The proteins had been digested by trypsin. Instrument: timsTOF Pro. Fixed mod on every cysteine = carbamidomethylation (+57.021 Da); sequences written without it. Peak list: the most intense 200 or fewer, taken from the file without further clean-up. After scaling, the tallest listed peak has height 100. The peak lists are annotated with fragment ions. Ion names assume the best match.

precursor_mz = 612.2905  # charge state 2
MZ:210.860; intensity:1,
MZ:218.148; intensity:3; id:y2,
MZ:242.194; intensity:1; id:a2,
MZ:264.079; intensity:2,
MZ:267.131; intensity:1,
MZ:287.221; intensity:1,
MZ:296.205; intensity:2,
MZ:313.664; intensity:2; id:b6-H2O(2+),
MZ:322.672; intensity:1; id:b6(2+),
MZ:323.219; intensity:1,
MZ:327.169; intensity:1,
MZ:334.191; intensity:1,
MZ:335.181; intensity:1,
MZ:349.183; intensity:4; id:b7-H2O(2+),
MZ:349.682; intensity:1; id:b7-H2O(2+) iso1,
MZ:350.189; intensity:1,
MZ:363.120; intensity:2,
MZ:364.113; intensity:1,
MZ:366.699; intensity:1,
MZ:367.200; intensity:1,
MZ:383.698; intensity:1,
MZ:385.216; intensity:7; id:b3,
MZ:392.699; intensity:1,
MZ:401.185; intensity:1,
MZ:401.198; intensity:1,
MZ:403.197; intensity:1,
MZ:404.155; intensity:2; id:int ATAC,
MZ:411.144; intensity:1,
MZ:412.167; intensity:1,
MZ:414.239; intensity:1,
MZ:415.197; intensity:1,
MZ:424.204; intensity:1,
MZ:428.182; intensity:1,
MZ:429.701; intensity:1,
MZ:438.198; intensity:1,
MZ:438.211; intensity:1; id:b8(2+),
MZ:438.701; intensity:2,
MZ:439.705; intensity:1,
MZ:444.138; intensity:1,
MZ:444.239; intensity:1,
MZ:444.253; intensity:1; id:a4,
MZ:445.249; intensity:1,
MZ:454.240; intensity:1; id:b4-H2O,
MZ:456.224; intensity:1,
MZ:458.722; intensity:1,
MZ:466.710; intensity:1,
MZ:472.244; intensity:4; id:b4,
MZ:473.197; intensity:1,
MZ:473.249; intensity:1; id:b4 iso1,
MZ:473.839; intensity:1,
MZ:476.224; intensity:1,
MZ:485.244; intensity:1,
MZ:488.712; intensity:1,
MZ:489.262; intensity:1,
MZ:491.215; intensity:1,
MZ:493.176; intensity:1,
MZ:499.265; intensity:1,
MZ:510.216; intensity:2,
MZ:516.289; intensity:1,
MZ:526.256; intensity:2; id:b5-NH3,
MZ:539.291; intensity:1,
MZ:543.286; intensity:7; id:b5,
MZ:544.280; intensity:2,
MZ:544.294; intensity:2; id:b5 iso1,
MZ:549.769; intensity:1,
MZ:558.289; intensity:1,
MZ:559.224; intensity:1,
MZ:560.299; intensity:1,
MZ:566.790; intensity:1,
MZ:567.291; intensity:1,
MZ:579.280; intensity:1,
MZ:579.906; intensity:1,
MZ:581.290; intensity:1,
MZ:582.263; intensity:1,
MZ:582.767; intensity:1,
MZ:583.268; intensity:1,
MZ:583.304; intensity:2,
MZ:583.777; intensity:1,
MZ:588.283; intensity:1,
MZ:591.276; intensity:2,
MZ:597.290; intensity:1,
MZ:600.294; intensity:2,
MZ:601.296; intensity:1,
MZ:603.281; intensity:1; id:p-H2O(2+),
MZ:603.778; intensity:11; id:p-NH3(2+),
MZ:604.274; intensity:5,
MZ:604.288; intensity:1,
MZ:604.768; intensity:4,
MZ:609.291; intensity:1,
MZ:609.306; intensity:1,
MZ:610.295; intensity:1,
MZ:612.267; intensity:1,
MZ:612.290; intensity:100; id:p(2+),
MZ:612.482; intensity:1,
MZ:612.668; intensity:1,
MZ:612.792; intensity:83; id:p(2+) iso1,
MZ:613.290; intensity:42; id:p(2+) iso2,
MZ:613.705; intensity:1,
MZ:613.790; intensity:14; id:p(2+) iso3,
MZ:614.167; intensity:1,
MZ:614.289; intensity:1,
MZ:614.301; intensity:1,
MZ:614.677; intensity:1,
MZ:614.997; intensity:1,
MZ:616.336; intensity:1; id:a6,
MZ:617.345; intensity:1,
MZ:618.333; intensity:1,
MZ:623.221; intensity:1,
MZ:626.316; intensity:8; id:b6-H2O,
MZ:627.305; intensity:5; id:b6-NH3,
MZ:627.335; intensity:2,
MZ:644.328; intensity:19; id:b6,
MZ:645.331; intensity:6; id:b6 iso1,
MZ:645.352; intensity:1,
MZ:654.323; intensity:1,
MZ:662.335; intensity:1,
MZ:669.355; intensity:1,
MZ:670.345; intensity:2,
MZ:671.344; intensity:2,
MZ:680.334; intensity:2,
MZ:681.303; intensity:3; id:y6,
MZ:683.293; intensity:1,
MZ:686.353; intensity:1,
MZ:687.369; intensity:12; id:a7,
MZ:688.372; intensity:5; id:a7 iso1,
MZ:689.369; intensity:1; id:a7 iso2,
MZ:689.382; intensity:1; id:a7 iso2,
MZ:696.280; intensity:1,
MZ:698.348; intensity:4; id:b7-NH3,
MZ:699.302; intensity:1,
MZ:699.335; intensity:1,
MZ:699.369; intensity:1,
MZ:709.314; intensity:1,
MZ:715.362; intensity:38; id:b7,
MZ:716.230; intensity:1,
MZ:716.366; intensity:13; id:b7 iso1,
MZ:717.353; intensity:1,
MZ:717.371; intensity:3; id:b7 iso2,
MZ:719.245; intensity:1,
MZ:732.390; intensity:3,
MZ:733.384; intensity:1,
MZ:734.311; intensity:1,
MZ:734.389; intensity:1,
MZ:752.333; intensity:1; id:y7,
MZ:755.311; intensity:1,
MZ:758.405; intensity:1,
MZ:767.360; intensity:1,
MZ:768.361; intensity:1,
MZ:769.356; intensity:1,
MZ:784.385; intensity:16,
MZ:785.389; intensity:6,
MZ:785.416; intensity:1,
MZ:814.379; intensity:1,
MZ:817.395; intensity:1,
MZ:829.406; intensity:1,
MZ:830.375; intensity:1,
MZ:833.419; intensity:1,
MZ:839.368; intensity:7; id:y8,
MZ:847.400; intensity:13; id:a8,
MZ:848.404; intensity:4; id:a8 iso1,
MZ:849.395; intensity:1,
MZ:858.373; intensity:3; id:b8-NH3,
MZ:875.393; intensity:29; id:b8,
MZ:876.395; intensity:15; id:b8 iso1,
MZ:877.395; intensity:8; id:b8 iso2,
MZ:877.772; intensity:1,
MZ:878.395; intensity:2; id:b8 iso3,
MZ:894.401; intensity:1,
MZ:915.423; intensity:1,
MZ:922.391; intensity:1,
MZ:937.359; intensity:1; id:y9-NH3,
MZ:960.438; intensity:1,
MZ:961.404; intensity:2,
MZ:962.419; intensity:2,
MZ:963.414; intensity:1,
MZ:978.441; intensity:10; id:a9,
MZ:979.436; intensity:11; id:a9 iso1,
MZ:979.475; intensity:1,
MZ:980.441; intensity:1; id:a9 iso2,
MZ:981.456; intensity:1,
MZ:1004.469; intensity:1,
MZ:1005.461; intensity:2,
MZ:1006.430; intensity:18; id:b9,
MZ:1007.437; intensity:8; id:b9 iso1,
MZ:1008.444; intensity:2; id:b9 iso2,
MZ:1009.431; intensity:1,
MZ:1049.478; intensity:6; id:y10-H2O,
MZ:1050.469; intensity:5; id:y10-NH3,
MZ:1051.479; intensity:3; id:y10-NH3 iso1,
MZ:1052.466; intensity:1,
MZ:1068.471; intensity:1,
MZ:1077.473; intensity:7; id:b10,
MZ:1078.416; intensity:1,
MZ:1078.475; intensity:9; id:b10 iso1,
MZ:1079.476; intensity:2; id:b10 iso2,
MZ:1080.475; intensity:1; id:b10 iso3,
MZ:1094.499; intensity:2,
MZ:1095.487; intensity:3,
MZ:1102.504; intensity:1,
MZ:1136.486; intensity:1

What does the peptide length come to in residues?
11 amino acid residues.

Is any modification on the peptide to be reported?
No modification to report.

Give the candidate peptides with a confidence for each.
RLDSATACMAK
Est. probability: 0.99

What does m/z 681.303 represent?
That's y6 at m/z 681.303, in other words the last 6 residues (TACMAK), charge 1+.

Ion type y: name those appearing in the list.
y2, y6, y7 and y8.